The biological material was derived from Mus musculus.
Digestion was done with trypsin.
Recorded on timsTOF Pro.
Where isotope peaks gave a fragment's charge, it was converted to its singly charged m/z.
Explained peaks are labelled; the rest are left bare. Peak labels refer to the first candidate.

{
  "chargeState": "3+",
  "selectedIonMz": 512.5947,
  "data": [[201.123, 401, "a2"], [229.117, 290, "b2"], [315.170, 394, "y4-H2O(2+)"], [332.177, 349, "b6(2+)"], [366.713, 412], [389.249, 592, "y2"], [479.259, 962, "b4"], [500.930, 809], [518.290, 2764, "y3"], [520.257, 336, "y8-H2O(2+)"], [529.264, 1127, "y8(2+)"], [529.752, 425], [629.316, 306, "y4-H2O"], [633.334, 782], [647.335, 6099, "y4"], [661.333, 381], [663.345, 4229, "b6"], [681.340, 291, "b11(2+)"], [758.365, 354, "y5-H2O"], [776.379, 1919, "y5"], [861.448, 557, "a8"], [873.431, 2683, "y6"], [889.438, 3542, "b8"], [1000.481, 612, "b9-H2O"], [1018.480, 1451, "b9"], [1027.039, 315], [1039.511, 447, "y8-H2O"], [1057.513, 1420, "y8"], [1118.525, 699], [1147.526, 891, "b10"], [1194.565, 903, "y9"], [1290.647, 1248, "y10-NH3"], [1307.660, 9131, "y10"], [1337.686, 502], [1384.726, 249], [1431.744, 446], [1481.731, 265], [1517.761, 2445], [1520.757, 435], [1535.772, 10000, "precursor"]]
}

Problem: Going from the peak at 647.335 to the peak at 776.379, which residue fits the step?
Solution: That is a gap of 129.044, so it matches glutamate (E) (residue mass 129.043).

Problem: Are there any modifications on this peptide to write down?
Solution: Yes. What should be reported: hydroxyisobutyrylation on K11.

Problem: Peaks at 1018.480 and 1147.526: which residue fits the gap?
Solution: The distance between the peaks is 129.046, which fits the residue mass of glutamate (E), 129.043.

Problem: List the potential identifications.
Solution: DLLHPSPEEEK(+86.04)R
How sure: 0.90

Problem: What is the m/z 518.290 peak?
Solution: The peak at m/z 518.290 belongs to y3, i.e. the last 3 residues (EKR), charge 1+.